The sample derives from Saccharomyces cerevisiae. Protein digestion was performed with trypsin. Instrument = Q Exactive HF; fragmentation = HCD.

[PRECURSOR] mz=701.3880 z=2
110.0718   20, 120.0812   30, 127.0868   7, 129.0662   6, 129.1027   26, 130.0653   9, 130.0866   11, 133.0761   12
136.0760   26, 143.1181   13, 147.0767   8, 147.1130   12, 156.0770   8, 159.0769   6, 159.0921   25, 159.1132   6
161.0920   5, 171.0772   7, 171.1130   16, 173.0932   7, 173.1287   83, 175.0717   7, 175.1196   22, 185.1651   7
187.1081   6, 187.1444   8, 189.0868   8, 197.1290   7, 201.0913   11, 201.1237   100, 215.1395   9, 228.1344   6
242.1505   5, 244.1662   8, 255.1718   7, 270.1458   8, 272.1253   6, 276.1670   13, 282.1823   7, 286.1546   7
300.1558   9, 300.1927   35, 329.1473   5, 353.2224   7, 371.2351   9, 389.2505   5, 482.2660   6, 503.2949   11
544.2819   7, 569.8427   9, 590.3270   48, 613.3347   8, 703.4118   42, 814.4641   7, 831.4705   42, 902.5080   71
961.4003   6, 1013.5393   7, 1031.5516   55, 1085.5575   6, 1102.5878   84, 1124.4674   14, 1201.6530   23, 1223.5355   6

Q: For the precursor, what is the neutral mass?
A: Applying (m/z − 1.00728) × 2 yields 1400.761 Da.

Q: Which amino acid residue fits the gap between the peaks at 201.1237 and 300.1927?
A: A difference of 99.0690 is observed; it matches valine (V), residue mass 99.0684.

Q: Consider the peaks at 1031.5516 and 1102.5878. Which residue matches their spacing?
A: The residue mass of alanine (A) is 71.0371, which matches the gap of 71.0362.

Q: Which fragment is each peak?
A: internal VA-CO (143.12), internal VA (171.11), a2 (173.13), y1 (175.12), internal IT-CO (187.14), internal IT-H2O (197.13), b2 (201.12), internal IT (215.14), internal NI (228.13), internal QL (242.15), internal AEA (272.13), y2 (276.17), b3-H2O (282.18), internal VAE (300.16), b3 (300.19), internal EAQ (329.15), b4-H2O (353.22), y3 (389.25), b5-H2O (482.27), y4 (503.29), y5 (590.33), y6 (703.41), y7 (831.47), y8 (902.51), y9 (1031.55), y10-NH3 (1085.56), y10 (1102.59), y11 (1201.65)

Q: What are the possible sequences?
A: SLVAEAQLSNITR
Posterior probability: 99%

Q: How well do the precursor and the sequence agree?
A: Theoretical m/z = 701.3884, thus error = -0.6 ppm.

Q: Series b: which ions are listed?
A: b2 and b3.

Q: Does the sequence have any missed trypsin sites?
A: None present.